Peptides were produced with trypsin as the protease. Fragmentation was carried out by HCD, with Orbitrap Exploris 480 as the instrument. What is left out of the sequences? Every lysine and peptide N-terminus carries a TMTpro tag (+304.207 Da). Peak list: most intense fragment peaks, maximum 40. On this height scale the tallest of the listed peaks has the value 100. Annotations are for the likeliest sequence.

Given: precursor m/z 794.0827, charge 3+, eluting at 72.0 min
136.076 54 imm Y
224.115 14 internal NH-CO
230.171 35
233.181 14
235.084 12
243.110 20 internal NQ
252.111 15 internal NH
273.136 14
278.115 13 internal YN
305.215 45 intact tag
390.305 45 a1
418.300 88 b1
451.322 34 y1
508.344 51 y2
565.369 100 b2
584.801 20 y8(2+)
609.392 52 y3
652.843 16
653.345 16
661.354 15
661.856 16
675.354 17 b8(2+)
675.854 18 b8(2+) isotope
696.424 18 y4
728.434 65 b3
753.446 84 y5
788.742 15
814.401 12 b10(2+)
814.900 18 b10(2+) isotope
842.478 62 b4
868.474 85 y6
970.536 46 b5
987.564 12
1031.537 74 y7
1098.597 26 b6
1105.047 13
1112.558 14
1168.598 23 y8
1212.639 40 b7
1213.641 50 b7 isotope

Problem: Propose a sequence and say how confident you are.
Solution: IFYNQQNHYDGSTGK [99%]

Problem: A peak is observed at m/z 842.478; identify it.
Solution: m/z 842.478: b4, the first 4 residues (IFYN), charge 1+.

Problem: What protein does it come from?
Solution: Adiponectin (Adipoq, Q60994), residues 138 to 152 (shared; other genes: 1).